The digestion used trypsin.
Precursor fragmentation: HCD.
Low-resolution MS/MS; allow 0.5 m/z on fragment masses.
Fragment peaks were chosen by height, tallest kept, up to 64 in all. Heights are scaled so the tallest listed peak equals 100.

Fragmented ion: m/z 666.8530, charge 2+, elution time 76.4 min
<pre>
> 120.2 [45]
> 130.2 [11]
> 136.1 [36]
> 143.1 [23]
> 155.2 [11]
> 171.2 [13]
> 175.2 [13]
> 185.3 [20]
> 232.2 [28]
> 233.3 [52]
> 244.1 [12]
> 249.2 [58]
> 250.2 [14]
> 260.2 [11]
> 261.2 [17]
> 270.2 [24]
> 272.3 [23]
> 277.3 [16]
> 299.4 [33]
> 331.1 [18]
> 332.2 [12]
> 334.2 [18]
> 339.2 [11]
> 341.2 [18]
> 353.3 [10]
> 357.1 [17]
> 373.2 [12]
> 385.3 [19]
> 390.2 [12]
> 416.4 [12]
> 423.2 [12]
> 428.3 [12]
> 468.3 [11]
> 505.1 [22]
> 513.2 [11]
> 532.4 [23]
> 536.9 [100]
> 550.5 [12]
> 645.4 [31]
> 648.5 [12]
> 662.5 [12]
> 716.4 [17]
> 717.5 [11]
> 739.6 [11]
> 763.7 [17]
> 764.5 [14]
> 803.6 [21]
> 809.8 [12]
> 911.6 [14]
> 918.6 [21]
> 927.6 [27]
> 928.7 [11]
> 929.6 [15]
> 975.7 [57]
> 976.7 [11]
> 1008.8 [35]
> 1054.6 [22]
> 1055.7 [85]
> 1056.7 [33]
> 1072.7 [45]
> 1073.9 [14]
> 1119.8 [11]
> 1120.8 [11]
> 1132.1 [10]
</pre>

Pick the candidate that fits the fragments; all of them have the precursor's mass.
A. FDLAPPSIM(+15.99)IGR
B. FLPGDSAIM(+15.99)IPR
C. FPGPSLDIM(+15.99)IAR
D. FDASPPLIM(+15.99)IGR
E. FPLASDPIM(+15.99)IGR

Option B.

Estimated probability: 0.99
Explained peaks: y1 175.2, a2 233.3, b2 261.2, y2 272.3, y3 385.3, y4 532.4, y10++ 536.9, y5 645.4, y6 716.4, y7 803.6, y8 918.6, y9 975.7, y9 iso1 976.7, y10 1072.7, y10 iso1 1073.9